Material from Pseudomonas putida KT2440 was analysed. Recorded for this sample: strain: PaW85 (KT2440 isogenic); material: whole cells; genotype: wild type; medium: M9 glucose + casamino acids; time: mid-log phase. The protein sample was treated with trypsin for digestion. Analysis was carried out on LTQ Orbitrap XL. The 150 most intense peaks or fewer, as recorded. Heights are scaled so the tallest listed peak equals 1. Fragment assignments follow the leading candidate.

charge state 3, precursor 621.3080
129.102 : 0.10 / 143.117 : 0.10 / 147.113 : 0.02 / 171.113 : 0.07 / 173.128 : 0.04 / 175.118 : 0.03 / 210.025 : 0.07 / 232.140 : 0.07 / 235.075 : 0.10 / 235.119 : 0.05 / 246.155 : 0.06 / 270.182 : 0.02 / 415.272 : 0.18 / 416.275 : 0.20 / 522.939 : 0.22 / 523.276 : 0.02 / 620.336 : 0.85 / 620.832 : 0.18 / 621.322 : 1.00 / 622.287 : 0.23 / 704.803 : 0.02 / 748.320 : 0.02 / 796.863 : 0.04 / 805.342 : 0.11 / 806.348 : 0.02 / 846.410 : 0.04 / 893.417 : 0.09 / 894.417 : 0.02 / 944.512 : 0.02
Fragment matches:
175.118	y1
748.320	y7
805.342	y8
704.803	y13^2
796.863	y15^2
846.410	y16^2
171.113	b2
270.182	b3
944.512	b9
143.117	a2
806.348	y8 iso1
Proposed peptide: AVVAIHSEHLGPAMGGC[Carbamidomethyl]R (confidence 90%)
Chemical formula: C78H128N26O23S2; Precursor error: -3.5 ppm; Matched intensity: 12%; Source protein: Leucine dehydrogenase (ldh, Q88E51); Position in protein: 25-42; Order not fixed by the main ion series: A1-V2, A4-I5, H6-H9, P12-C17